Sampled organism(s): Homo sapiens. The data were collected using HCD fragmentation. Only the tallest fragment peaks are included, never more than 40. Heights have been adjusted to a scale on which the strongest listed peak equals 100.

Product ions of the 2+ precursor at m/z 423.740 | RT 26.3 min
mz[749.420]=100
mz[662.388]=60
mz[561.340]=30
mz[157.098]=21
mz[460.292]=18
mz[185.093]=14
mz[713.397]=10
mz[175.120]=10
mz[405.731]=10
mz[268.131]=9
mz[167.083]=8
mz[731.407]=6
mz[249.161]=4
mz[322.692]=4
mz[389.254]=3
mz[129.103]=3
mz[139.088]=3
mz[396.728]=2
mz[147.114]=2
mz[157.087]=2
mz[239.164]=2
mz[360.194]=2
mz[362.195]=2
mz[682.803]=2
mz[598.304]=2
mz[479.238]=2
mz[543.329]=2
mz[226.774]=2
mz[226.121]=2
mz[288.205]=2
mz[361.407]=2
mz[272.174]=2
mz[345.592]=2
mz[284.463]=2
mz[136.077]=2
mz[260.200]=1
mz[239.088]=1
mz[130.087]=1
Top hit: PSTTATLR (secure, 99%)
Mods: none; Chemical formula: C35H63N11O13; Theoretical neutral mass: 845.4607 Da; Backbone bonds with an ion: 7 of 7; Precursor neutral mass: 845.465 Da; Order taken from the database: none
Peak identities: 749.420 -> y7; 662.388 -> y6; 561.340 -> y5; 157.098 -> a2; 460.292 -> y4; 185.093 -> b2; 175.120 -> y1; 268.131 -> b3-H2O; 167.083 -> b2-H2O; 731.407 -> y7-H2O; 322.692 -> y6-H2O++; 389.254 -> y3; 543.329 -> y5-H2O; 288.205 -> y2